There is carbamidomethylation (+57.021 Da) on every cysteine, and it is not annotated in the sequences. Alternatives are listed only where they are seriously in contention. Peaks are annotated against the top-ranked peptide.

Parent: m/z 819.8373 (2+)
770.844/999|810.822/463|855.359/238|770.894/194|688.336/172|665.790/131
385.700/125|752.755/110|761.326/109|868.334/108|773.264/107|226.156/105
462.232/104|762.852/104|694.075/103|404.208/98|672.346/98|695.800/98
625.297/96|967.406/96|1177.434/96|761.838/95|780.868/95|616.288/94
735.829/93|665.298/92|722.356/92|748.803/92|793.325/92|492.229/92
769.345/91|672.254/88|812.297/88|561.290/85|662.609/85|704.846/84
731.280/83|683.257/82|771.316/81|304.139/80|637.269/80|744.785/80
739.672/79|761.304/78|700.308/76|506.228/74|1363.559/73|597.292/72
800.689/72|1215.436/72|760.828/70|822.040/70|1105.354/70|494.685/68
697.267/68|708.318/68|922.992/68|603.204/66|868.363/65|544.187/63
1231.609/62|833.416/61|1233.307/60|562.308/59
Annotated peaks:
868.334,y7
967.406,y8 +V
665.298,y11²⁺ +PHQ
748.803,y12²⁺ +S[Phospho]
544.187,b5
672.254,b6 +Q
771.316,b7 +V
1177.434,b10 +T[Phospho]PQ
1231.609,y11-H3PO4
770.844,precursor-H3PO4²⁺
810.822,precursor-H2O²⁺
Hits:
  AAS[Phospho]PHQVT[Phospho]PQADEK	highly likely
Formula: C62H101N19O29P2
Share of listed intensity explained: 31%
Bonds covered: 6 of 13
Precursor neutral mass: 1637.660 Da
Order not fixed by the main ion series: P4-H5, T8-Q10, A11-K14

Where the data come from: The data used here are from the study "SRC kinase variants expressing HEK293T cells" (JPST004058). The material is from Homo sapiens. HEK293T cells expressing GFP-fused SRC kinase domain variants were compared with GFP-only control cells. Phosphopeptides were enriched and analysed by phosphoproteomics to study the effects of the variants. Recorded for this sample: strain: HEK293T; material: cell lysate; extract: TiO2 phosphopeptide enrichment. Digest: trypsin.